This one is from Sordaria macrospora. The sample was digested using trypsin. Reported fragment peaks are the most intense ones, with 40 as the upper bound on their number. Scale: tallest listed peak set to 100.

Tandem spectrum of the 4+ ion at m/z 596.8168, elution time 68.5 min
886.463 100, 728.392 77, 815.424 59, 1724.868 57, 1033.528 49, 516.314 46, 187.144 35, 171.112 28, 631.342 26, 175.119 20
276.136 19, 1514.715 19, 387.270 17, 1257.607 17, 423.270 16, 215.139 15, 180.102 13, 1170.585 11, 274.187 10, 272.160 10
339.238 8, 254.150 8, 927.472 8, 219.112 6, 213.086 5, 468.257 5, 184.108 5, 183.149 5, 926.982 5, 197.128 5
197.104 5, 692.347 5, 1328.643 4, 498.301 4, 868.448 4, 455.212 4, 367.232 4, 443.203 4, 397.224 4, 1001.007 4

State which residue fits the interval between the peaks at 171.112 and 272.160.
The difference is 101.048, which corresponds to threonine (T), residue mass 101.048.

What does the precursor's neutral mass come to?
With 1.00728 as the proton mass, (m/z − 1.00728) × 4 = 2383.238 Da.

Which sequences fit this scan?
1. GLTLM(ox)KPLWASHFASPDELVR	near certain

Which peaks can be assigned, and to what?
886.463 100 [y8], 728.392 77 [y6], 815.424 59 [y7], 1724.868 57 [y15], 1033.528 49 [y9], 516.314 46 [y4], 187.144 35 [internal-LT-CO], 171.112 28 [b2], 631.342 26 [y5], 175.119 20 [y1]
276.136 19 [internal-M(ox)K], 1514.715 19 [y13], 387.270 17 [y3], 1257.607 17 [y11], 423.270 16 [?], 215.139 15 [internal-LT], 180.102 13 [?], 1170.585 11 [y10], 274.187 10 [y2], 272.160 10 [b3]
339.238 8 [internal-KPL], 254.150 8 [b3-H2O], 927.472 8 [?], 219.112 6 [internal-FA], 213.086 5 [internal-PD], 468.257 5 [internal-PLWA], 184.108 5 [?], 183.149 5 [?], 926.982 5 [y16^2], 197.128 5 [internal-LT-H2O]
197.104 5 [?], 692.347 5 [internal-PLWASH], 1328.643 4 [y12], 498.301 4 [y4-H2O], 868.448 4 [y8-H2O], 455.212 4 [internal-PDEL], 367.232 4 [b4-H2O], 443.203 4 [internal-ASHF], 397.224 4 [internal-PLW], 1001.007 4 [?]